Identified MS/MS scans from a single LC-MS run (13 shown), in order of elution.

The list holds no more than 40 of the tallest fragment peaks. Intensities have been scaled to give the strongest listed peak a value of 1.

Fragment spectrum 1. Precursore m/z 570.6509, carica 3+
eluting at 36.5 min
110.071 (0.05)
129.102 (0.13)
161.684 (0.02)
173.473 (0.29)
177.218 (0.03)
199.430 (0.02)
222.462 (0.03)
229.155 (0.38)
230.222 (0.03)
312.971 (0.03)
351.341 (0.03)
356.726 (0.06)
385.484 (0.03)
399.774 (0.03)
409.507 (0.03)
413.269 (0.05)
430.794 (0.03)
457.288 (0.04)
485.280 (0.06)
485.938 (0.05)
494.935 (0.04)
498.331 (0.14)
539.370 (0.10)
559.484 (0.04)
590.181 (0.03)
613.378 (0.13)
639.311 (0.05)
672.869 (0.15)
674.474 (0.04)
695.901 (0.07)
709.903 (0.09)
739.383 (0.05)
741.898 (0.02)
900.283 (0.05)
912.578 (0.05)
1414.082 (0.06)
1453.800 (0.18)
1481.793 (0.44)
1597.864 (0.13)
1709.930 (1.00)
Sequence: RSAGIKVIM[Oxidation]VTGDHPI (fairly high)
Formula: C74H128N22O22S | Explained intensity: 60% | Backbone bonds with an ion: 7 of 15
Ions assigned:
110.071 (0.05) <Imm-H>
129.102 (0.13) <none>
161.684 (0.02) <none>
173.473 (0.29) <none>
177.218 (0.03) <none>
199.430 (0.02) <none>
222.462 (0.03) <none>
229.155 (0.38) <y2+>
230.222 (0.03) <none>
312.971 (0.03) <none>
351.341 (0.03) <none>
356.726 (0.06) <b7++>
385.484 (0.03) <none>
399.774 (0.03) <none>
409.507 (0.03) <none>
413.269 (0.05) <b8++>
430.794 (0.03) <none>
457.288 (0.04) <a5+>
485.280 (0.06) <b5+>
485.938 (0.05) <none>
494.935 (0.04) <none>
498.331 (0.14) <none>
539.370 (0.10) <none>
559.484 (0.04) <none>
590.181 (0.03) <none>
613.378 (0.13) <b6+>
639.311 (0.05) <y6+>
672.869 (0.15) <b13++>
674.474 (0.04) <none>
695.901 (0.07) <none>
709.903 (0.09) <none>
739.383 (0.05) <none>
741.898 (0.02) <none>
900.283 (0.05) <none>
912.578 (0.05) <none>
1414.082 (0.06) <none>
1453.800 (0.18) <a14+>
1481.793 (0.44) <b14+>
1597.864 (0.13) <none>
1709.930 (1.00) <precursor+>

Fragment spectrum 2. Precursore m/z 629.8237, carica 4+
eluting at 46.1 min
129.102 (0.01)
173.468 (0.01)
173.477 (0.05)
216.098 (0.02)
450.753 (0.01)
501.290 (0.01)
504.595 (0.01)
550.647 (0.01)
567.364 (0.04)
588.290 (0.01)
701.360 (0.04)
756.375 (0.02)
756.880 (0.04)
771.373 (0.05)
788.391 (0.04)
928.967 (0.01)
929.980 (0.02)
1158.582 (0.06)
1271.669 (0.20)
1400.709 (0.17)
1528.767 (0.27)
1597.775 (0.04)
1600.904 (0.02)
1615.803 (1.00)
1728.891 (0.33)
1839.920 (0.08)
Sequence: QKSQSTQISQELEELRAEQQR (fairly high)
Formula: C102H174N34O40 | Explained intensity: 87% | Backbone bonds with an ion: 8 of 20
Ions assigned:
129.102 (0.01) <none>
173.468 (0.01) <none>
173.477 (0.05) <none>
216.098 (0.02) <SQ internal>
450.753 (0.01) <y7++>
501.290 (0.01) <none>
504.595 (0.01) <none>
550.647 (0.01) <none>
567.364 (0.04) <none>
588.290 (0.01) <none>
701.360 (0.04) <none>
756.375 (0.02) <y12-NH3++>
756.880 (0.04) <none>
771.373 (0.05) <none>
788.391 (0.04) <b7+>
928.967 (0.01) <y15++>
929.980 (0.02) <none>
1158.582 (0.06) <y9+>
1271.669 (0.20) <y10+>
1400.709 (0.17) <y11+>
1528.767 (0.27) <y12+>
1597.775 (0.04) <y13-H2O+>
1600.904 (0.02) <none>
1615.803 (1.00) <y13+>
1728.891 (0.33) <y14+>
1839.920 (0.08) <y15-NH3+>

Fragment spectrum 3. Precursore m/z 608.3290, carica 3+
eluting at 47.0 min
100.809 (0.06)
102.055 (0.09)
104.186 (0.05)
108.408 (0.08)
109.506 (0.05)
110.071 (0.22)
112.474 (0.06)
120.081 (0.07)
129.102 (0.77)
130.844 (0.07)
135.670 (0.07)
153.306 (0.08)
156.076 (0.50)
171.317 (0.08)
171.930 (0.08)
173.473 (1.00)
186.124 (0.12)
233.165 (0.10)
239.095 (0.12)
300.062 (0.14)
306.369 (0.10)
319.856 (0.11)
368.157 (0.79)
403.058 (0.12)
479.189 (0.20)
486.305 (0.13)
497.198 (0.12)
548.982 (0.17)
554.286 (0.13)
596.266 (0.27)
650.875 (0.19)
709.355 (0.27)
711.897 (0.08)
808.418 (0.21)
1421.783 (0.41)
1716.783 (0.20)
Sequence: ESGKPFKIQVLVEPDH (fairly high)
Formula: C83H131N21O25 | Explained intensity: 47% | Backbone bonds with an ion: 7 of 15
Ions assigned:
100.809 (0.06) <none>
102.055 (0.09) <a1+>
104.186 (0.05) <none>
108.408 (0.08) <none>
109.506 (0.05) <none>
110.071 (0.22) <Imm-H>
112.474 (0.06) <none>
120.081 (0.07) <Imm-F>
129.102 (0.77) <none>
130.844 (0.07) <none>
135.670 (0.07) <none>
153.306 (0.08) <none>
156.076 (0.50) <y1+>
171.317 (0.08) <none>
171.930 (0.08) <none>
173.473 (1.00) <none>
186.124 (0.12) <GK internal>
233.165 (0.10) <none>
239.095 (0.12) <none>
300.062 (0.14) <none>
306.369 (0.10) <none>
319.856 (0.11) <none>
368.157 (0.79) <y3+>
403.058 (0.12) <none>
479.189 (0.20) <y4-H2O+>
486.305 (0.13) <PFKI internal>
497.198 (0.12) <y4+>
548.982 (0.17) <none>
554.286 (0.13) <none>
596.266 (0.27) <y5+>
650.875 (0.19) <none>
709.355 (0.27) <y6+>
711.897 (0.08) <none>
808.418 (0.21) <y7+>
1421.783 (0.41) <y12+>
1716.783 (0.20) <none>

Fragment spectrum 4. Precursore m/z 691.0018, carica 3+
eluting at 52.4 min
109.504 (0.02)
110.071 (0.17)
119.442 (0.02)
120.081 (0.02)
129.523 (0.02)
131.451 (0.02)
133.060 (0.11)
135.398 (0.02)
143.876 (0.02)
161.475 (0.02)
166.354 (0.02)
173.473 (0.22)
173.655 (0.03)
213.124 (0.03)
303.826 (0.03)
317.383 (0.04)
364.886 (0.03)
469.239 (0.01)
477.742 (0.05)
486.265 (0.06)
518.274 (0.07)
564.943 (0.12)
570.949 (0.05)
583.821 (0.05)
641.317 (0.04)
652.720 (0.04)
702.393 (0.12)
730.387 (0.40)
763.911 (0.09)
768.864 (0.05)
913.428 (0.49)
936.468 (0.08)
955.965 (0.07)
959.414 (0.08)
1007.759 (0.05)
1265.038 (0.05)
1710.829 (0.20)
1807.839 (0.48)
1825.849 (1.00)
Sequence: DRTLPFHSVIYHEDDIN (fairly high)
Formula: C92H135N25O30 | Explained intensity: 74% | Backbone bonds with an ion: 7 of 16
Ions assigned:
109.504 (0.02) <none>
110.071 (0.17) <Imm-H>
119.442 (0.02) <none>
120.081 (0.02) <Imm-F>
129.523 (0.02) <none>
131.451 (0.02) <none>
133.060 (0.11) <y1+>
135.398 (0.02) <none>
143.876 (0.02) <none>
161.475 (0.02) <none>
166.354 (0.02) <none>
173.473 (0.22) <none>
173.655 (0.03) <none>
213.124 (0.03) <none>
303.826 (0.03) <none>
317.383 (0.04) <none>
364.886 (0.03) <none>
469.239 (0.01) <b4-NH3+>
477.742 (0.05) <b8++>
486.265 (0.06) <b4+>
518.274 (0.07) <b9-H2O++>
564.943 (0.12) <none>
570.949 (0.05) <none>
583.821 (0.05) <b10++>
641.317 (0.04) <none>
652.720 (0.04) <none>
702.393 (0.12) <a6+>
730.387 (0.40) <b6+>
763.911 (0.09) <none>
768.864 (0.05) <none>
913.428 (0.49) <b15++>
936.468 (0.08) <b8-H2O+>
955.965 (0.07) <none>
959.414 (0.08) <none>
1007.759 (0.05) <none>
1265.038 (0.05) <none>
1710.829 (0.20) <b14+>
1807.839 (0.48) <b15-H2O+>
1825.849 (1.00) <b15+>

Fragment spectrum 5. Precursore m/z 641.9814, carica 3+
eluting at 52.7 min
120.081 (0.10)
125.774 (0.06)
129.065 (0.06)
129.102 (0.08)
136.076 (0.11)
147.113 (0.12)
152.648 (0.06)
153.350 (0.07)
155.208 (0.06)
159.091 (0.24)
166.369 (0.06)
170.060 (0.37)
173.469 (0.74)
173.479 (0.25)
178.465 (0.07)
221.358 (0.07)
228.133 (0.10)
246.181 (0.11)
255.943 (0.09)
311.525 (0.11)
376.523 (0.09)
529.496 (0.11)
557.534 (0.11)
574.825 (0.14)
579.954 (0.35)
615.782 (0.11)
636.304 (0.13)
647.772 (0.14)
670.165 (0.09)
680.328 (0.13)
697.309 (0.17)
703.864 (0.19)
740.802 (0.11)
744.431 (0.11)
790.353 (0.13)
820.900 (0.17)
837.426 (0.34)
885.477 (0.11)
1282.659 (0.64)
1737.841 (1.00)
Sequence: WPSM[Oxidation]EEGTRAFGDVVVK (high)
Formula: C85H130N22O27S | Explained intensity: 39% | Backbone bonds with an ion: 8 of 16
Ions assigned:
120.081 (0.10) <Imm-F>
125.774 (0.06) <none>
129.065 (0.06) <none>
129.102 (0.08) <y1-H2O+>
136.076 (0.11) <none>
147.113 (0.12) <y1+>
152.648 (0.06) <none>
153.350 (0.07) <none>
155.208 (0.06) <none>
159.091 (0.24) <Imm-W>
166.369 (0.06) <none>
170.060 (0.37) <none>
173.469 (0.74) <none>
173.479 (0.25) <none>
178.465 (0.07) <none>
221.358 (0.07) <none>
228.133 (0.10) <none>
246.181 (0.11) <y2+>
255.943 (0.09) <none>
311.525 (0.11) <none>
376.523 (0.09) <none>
529.496 (0.11) <none>
557.534 (0.11) <none>
574.825 (0.14) <y11++>
579.954 (0.35) <y16+++>
615.782 (0.11) <none>
636.304 (0.13) <precursor-NH3+++>
647.772 (0.14) <none>
670.165 (0.09) <none>
680.328 (0.13) <none>
697.309 (0.17) <none>
703.864 (0.19) <y13++>
740.802 (0.11) <b13++>
744.431 (0.11) <none>
790.353 (0.13) <b14++>
820.900 (0.17) <y15++>
837.426 (0.34) <none>
885.477 (0.11) <none>
1282.659 (0.64) <none>
1737.841 (1.00) <y16+>

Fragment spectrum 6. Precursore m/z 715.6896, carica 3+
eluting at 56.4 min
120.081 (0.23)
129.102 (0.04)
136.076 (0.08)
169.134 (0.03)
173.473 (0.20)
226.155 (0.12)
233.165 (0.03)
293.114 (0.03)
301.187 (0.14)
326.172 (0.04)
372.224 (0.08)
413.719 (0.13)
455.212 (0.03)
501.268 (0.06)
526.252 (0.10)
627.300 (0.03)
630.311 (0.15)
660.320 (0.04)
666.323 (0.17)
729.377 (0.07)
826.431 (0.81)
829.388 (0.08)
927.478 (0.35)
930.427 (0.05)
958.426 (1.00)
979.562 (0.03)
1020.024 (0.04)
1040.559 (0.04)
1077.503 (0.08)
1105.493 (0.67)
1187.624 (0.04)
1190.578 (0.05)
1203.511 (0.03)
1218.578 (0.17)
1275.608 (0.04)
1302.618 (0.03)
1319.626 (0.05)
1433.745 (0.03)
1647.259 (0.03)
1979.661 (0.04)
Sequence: GPRPEEYEFLTPVEEAPKG (high)
Formula: C97H145N23O32 | Explained intensity: 89% | Backbone bonds with an ion: 11 of 18
Ions assigned:
120.081 (0.23) <Imm-F>
129.102 (0.04) <none>
136.076 (0.08) <Imm-Y>
169.134 (0.03) <none>
173.473 (0.20) <none>
226.155 (0.12) <PK internal>
233.165 (0.03) <none>
293.114 (0.03) <EY internal>
301.187 (0.14) <y3+>
326.172 (0.04) <PVE internal>
372.224 (0.08) <y4+>
413.719 (0.13) <y8++>
455.212 (0.03) <PVEE internal>
501.268 (0.06) <y5+>
526.252 (0.10) <PVEEA internal>
627.300 (0.03) <none>
630.311 (0.15) <y6+>
660.320 (0.04) <b11++>
666.323 (0.17) <b6+>
729.377 (0.07) <y7+>
826.431 (0.81) <y8+>
829.388 (0.08) <b7+>
927.478 (0.35) <y9+>
930.427 (0.05) <a8+>
958.426 (1.00) <b8+>
979.562 (0.03) <none>
1020.024 (0.04) <none>
1040.559 (0.04) <y10+>
1077.503 (0.08) <a9+>
1105.493 (0.67) <b9+>
1187.624 (0.04) <y11+>
1190.578 (0.05) <a10+>
1203.511 (0.03) <none>
1218.578 (0.17) <b10+>
1275.608 (0.04) <none>
1302.618 (0.03) <none>
1319.626 (0.05) <b11+>
1433.745 (0.03) <none>
1647.259 (0.03) <none>
1979.661 (0.04) <none>

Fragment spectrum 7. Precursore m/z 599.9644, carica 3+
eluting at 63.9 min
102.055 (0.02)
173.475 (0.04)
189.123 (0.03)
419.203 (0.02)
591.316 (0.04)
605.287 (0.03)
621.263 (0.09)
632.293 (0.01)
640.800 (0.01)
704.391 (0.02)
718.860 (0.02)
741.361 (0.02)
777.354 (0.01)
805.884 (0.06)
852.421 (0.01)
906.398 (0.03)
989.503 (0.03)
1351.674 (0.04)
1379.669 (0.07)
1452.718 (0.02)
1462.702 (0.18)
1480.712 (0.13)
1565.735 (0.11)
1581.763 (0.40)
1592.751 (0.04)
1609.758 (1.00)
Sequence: RFDSDVGEFRAVTELG (high)
Formula: C78H120N22O27 | Explained intensity: 86% | Backbone bonds with an ion: 9 of 15
Ions assigned:
102.055 (0.02) <Imm-E>
173.475 (0.04) <none>
189.123 (0.03) <y2+>
419.203 (0.02) <b3+>
591.316 (0.04) <none>
605.287 (0.03) <b10++>
621.263 (0.09) <b5+>
632.293 (0.01) <b11-NH3++>
640.800 (0.01) <b11++>
704.391 (0.02) <none>
718.860 (0.02) <none>
741.361 (0.02) <none>
777.354 (0.01) <b7+>
805.884 (0.06) <none>
852.421 (0.01) <none>
906.398 (0.03) <b8+>
989.503 (0.03) <none>
1351.674 (0.04) <a12+>
1379.669 (0.07) <b12+>
1452.718 (0.02) <a13+>
1462.702 (0.18) <b13-H2O+>
1480.712 (0.13) <b13+>
1565.735 (0.11) <none>
1581.763 (0.40) <a14+>
1592.751 (0.04) <b14-NH3+>
1609.758 (1.00) <b14+>

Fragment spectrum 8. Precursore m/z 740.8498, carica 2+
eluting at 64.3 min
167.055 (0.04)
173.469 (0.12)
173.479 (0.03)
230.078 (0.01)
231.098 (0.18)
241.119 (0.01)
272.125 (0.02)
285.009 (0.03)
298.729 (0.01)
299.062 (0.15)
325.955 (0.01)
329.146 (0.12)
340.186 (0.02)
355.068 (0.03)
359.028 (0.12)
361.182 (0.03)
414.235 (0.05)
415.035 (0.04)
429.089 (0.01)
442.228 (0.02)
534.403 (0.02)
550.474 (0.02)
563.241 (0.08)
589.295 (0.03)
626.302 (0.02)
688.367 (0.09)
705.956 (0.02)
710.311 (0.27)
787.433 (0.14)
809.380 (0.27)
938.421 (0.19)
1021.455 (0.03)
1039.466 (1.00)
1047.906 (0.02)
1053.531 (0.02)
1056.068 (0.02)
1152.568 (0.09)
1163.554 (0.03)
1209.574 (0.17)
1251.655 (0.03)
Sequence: GDVGITEVFSDRAD (high)
Formula: C62H97N17O25 | Explained intensity: 70% | Backbone bonds with an ion: 8 of 13
Ions assigned:
167.055 (0.04) <none>
173.469 (0.12) <none>
173.479 (0.03) <none>
230.078 (0.01) <none>
231.098 (0.18) <TE internal>
241.119 (0.01) <none>
272.125 (0.02) <b3+>
285.009 (0.03) <none>
298.729 (0.01) <none>
299.062 (0.15) <none>
325.955 (0.01) <none>
329.146 (0.12) <b4+>
340.186 (0.02) <none>
355.068 (0.03) <none>
359.028 (0.12) <none>
361.182 (0.03) <y3+>
414.235 (0.05) <a5+>
415.035 (0.04) <none>
429.089 (0.01) <none>
442.228 (0.02) <b5+>
534.403 (0.02) <none>
550.474 (0.02) <none>
563.241 (0.08) <y5+>
589.295 (0.03) <none>
626.302 (0.02) <none>
688.367 (0.09) <none>
705.956 (0.02) <none>
710.311 (0.27) <y6+>
787.433 (0.14) <none>
809.380 (0.27) <y7+>
938.421 (0.19) <y8+>
1021.455 (0.03) <y9-H2O+>
1039.466 (1.00) <y9+>
1047.906 (0.02) <none>
1053.531 (0.02) <none>
1056.068 (0.02) <none>
1152.568 (0.09) <y10+>
1163.554 (0.03) <none>
1209.574 (0.17) <y11+>
1251.655 (0.03) <none>

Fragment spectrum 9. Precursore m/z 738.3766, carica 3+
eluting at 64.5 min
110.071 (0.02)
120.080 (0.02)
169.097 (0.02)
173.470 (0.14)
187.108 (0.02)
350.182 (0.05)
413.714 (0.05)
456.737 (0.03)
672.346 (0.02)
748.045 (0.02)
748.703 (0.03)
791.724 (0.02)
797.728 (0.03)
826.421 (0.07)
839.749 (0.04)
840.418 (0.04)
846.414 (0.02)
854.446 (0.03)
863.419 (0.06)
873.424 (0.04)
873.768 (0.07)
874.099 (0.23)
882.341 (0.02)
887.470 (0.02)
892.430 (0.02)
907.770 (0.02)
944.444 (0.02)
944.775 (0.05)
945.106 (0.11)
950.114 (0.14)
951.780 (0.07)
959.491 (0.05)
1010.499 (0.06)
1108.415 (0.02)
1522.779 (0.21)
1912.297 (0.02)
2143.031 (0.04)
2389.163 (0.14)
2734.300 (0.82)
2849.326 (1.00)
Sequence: DPLPAHSGALPFPSPGPPQPPH (fairly high)
Formula: C103H149N27O28 | Explained intensity: 9% | Backbone bonds with an ion: 6 of 21
Ions assigned:
110.071 (0.02) <Imm-H>
120.080 (0.02) <Imm-F>
169.097 (0.02) <none>
173.470 (0.14) <none>
187.108 (0.02) <none>
350.182 (0.05) <y3+>
413.714 (0.05) <y8++>
456.737 (0.03) <none>
672.346 (0.02) <y6+>
748.045 (0.02) <none>
748.703 (0.03) <none>
791.724 (0.02) <none>
797.728 (0.03) <none>
826.421 (0.07) <y8+>
839.749 (0.04) <none>
840.418 (0.04) <none>
846.414 (0.02) <b9+>
854.446 (0.03) <none>
863.419 (0.06) <none>
873.424 (0.04) <none>
873.768 (0.07) <none>
874.099 (0.23) <none>
882.341 (0.02) <none>
887.470 (0.02) <none>
892.430 (0.02) <none>
907.770 (0.02) <none>
944.444 (0.02) <none>
944.775 (0.05) <none>
945.106 (0.11) <none>
950.114 (0.14) <none>
951.780 (0.07) <none>
959.491 (0.05) <b10+>
1010.499 (0.06) <y10+>
1108.415 (0.02) <none>
1522.779 (0.21) <none>
1912.297 (0.02) <none>
2143.031 (0.04) <none>
2389.163 (0.14) <none>
2734.300 (0.82) <none>
2849.326 (1.00) <none>

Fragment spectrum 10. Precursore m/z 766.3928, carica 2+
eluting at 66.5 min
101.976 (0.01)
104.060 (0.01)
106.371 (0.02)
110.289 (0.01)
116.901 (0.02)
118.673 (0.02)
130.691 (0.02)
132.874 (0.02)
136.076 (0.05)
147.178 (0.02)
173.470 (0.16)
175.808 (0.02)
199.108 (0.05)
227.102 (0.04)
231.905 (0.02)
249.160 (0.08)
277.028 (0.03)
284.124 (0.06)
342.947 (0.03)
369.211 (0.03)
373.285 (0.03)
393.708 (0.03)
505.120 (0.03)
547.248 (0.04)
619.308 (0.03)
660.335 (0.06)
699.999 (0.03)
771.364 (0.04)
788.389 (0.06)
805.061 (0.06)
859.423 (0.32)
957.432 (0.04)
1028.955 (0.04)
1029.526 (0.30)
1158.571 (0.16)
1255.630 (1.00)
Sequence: LYPEGLAQLARADD (high)
Formula: C67H106N18O23 | Explained intensity: 77% | Backbone bonds with an ion: 7 of 13
Ions assigned:
101.976 (0.01) <none>
104.060 (0.01) <none>
106.371 (0.02) <none>
110.289 (0.01) <none>
116.901 (0.02) <none>
118.673 (0.02) <none>
130.691 (0.02) <none>
132.874 (0.02) <none>
136.076 (0.05) <Imm-Y>
147.178 (0.02) <none>
173.470 (0.16) <none>
175.808 (0.02) <none>
199.108 (0.05) <PE-CO internal>
227.102 (0.04) <PE internal>
231.905 (0.02) <none>
249.160 (0.08) <a2+>
277.028 (0.03) <none>
284.124 (0.06) <PEG internal>
342.947 (0.03) <none>
369.211 (0.03) <none>
373.285 (0.03) <none>
393.708 (0.03) <none>
505.120 (0.03) <none>
547.248 (0.04) <y5+>
619.308 (0.03) <y12-H2O++>
660.335 (0.06) <y6+>
699.999 (0.03) <none>
771.364 (0.04) <y7-NH3+>
788.389 (0.06) <y7+>
805.061 (0.06) <none>
859.423 (0.32) <y8+>
957.432 (0.04) <none>
1028.955 (0.04) <none>
1029.526 (0.30) <y10+>
1158.571 (0.16) <y11+>
1255.630 (1.00) <y12+>

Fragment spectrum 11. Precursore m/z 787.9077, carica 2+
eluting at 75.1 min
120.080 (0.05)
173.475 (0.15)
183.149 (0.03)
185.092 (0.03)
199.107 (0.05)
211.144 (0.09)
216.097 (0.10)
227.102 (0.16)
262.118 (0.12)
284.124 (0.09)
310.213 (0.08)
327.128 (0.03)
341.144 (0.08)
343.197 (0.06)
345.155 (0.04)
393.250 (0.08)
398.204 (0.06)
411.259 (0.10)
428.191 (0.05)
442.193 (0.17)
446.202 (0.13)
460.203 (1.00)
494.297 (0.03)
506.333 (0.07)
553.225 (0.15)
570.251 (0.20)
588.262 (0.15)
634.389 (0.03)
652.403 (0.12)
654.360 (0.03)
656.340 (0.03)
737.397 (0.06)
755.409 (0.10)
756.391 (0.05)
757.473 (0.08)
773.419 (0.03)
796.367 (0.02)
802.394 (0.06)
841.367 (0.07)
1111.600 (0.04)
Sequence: FNTTPLVTIQPEGGT (fairly high)
Formula: C70H111N17O24 | Explained intensity: 77% | Backbone bonds with an ion: 5 of 14
Ions assigned:
120.080 (0.05) <Imm-F>
173.475 (0.15) <none>
183.149 (0.03) <PL-CO internal>
185.092 (0.03) <none>
199.107 (0.05) <TP internal>
211.144 (0.09) <PL internal>
216.097 (0.10) <y3-H2O+>
227.102 (0.16) <PE internal>
262.118 (0.12) <b2+>
284.124 (0.09) <PEG internal>
310.213 (0.08) <PLV internal>
327.128 (0.03) <none>
341.144 (0.08) <PEGG internal>
343.197 (0.06) <TIQ internal>
345.155 (0.04) <b3-H2O+>
393.250 (0.08) <none>
398.204 (0.06) <none>
411.259 (0.10) <TPLV internal>
428.191 (0.05) <none>
442.193 (0.17) <y5-H2O+>
446.202 (0.13) <b4-H2O+>
460.203 (1.00) <y5+>
494.297 (0.03) <none>
506.333 (0.07) <none>
553.225 (0.15) <none>
570.251 (0.20) <y6-H2O+>
588.262 (0.15) <y6+>
634.389 (0.03) <none>
652.403 (0.12) <PLVTIQ internal>
654.360 (0.03) <none>
656.340 (0.03) <b6-H2O+>
737.397 (0.06) <none>
755.409 (0.10) <b7-H2O+>
756.391 (0.05) <b7-NH3+>
757.473 (0.08) <none>
773.419 (0.03) <b7+>
796.367 (0.02) <none>
802.394 (0.06) <y8+>
841.367 (0.07) <none>
1111.600 (0.04) <y11+>

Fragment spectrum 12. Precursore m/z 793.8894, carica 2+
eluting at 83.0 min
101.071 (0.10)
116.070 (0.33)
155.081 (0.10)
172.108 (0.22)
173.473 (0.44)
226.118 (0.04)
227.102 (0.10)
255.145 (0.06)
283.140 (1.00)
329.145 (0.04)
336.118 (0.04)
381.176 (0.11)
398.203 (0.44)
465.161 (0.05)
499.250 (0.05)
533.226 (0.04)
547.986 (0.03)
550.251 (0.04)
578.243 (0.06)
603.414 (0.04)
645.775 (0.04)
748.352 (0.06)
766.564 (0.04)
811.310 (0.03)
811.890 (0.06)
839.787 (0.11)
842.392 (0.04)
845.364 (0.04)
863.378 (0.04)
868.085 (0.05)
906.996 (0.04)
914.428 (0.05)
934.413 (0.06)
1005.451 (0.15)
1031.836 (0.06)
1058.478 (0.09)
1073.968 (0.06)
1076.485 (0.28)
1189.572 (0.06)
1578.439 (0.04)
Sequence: YGDEIGLDAAALPGQP (high)
Formula: C70H107N17O25 | Explained intensity: 68% | Backbone bonds with an ion: 10 of 15
Ions assigned:
101.071 (0.10) <Imm-Q>
116.070 (0.33) <y1+>
155.081 (0.10) <PG internal>
172.108 (0.22) <none>
173.473 (0.44) <none>
226.118 (0.04) <y2-H2O+>
227.102 (0.10) <y2-NH3+>
255.145 (0.06) <none>
283.140 (1.00) <y3-H2O+>
329.145 (0.04) <DAAA internal>
336.118 (0.04) <b3+>
381.176 (0.11) <y4-NH3+>
398.203 (0.44) <y4+>
465.161 (0.05) <b4+>
499.250 (0.05) <none>
533.226 (0.04) <none>
547.986 (0.03) <none>
550.251 (0.04) <a5+>
578.243 (0.06) <b5+>
603.414 (0.04) <none>
645.775 (0.04) <none>
748.352 (0.06) <b7+>
766.564 (0.04) <none>
811.310 (0.03) <none>
811.890 (0.06) <none>
839.787 (0.11) <none>
842.392 (0.04) <none>
845.364 (0.04) <b8-H2O+>
863.378 (0.04) <b8+>
868.085 (0.05) <none>
906.996 (0.04) <none>
914.428 (0.05) <none>
934.413 (0.06) <b9+>
1005.451 (0.15) <b10+>
1031.836 (0.06) <none>
1058.478 (0.09) <b11-H2O+>
1073.968 (0.06) <none>
1076.485 (0.28) <b11+>
1189.572 (0.06) <b12+>
1578.439 (0.04) <none>

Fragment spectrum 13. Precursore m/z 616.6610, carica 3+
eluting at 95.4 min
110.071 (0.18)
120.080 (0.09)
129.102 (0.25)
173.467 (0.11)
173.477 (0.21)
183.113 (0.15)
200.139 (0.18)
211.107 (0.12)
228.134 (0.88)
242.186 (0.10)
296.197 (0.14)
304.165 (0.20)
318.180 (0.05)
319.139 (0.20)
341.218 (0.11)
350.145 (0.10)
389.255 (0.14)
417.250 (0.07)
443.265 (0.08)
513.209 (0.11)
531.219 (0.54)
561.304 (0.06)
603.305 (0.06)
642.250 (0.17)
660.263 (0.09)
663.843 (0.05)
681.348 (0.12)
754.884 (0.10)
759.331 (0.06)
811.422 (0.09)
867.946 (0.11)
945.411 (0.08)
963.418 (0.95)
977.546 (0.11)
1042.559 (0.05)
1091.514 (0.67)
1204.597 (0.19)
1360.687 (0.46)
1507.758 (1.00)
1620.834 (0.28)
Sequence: LNIFGVIKGFVEPDHY (high)
Formula: C89H130N20O23 | Explained intensity: 80% | Backbone bonds with an ion: 11 of 15
Ions assigned:
110.071 (0.18) <Imm-H>
120.080 (0.09) <Imm-F>
129.102 (0.25) <none>
173.467 (0.11) <none>
173.477 (0.21) <none>
183.113 (0.15) <none>
200.139 (0.18) <a2+>
211.107 (0.12) <b2-NH3+>
228.134 (0.88) <b2+>
242.186 (0.10) <IK internal>
296.197 (0.14) <none>
304.165 (0.20) <FGV internal>
318.180 (0.05) <IFG internal>
319.139 (0.20) <y2+>
341.218 (0.11) <b3+>
350.145 (0.10) <PDH internal>
389.255 (0.14) <none>
417.250 (0.07) <IFGV internal>
443.265 (0.08) <none>
513.209 (0.11) <y4-H2O+>
531.219 (0.54) <y4+>
561.304 (0.06) <none>
603.305 (0.06) <none>
642.250 (0.17) <y5-H2O+>
660.263 (0.09) <y5+>
663.843 (0.05) <none>
681.348 (0.12) <none>
754.884 (0.10) <none>
759.331 (0.06) <y6+>
811.422 (0.09) <none>
867.946 (0.11) <y15++>
945.411 (0.08) <y8-H2O+>
963.418 (0.95) <y8+>
977.546 (0.11) <none>
1042.559 (0.05) <none>
1091.514 (0.67) <y9+>
1204.597 (0.19) <y10+>
1360.687 (0.46) <y12+>
1507.758 (1.00) <y13+>
1620.834 (0.28) <y14+>

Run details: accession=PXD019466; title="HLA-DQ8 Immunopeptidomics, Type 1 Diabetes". The material is from Homo sapiens. Recorded for this sample: material: B lymphoblastoid cells (EBV-transformed), HLA-DQ8 immunopurified peptides; extract: anti-HLA-DQ immunoaffinity, acid elution. Data were acquired on peptides that had not been treated with a protease. The instrument in this experiment was Orbitrap Fusion.